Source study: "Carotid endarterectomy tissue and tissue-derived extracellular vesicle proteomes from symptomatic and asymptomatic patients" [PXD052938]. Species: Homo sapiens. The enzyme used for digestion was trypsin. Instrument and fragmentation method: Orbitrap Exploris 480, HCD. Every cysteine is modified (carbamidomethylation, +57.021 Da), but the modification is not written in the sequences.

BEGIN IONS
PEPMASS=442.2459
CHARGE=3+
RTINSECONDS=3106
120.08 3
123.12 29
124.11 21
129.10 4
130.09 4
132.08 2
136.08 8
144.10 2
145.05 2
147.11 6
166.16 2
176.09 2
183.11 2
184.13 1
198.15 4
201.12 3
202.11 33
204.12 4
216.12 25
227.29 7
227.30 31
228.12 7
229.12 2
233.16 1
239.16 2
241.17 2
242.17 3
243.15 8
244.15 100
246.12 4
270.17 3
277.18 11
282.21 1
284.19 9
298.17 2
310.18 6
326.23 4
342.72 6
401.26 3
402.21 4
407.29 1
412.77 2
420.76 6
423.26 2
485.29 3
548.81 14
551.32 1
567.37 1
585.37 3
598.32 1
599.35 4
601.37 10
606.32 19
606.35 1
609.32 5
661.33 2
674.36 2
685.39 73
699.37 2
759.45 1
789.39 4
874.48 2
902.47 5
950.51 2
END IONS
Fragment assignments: {"120.08": "F immonium", "129.10": "y1-H2O", "130.09": "y1-NH3", "136.08": "Y immonium", "147.11": "y1", "201.12": "a2", "229.12": "b2", "310.18": "y2", "423.26": "y3", "548.81": "y8++", "551.32": "y4", "606.32": "y9++", "661.33": "b5", "874.48": "a7", "902.47": "b7"}
Rank 1: LDFREIQIYK
Confidence: fairly confident
Mods: none
Explained intensity: 15%
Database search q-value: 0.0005
Protein: Apolipoprotein B-100 (APOB, P04114)
Residues: 3763-3772
Protein's organism: Homo sapiens
Observed mass: 1323.716 Da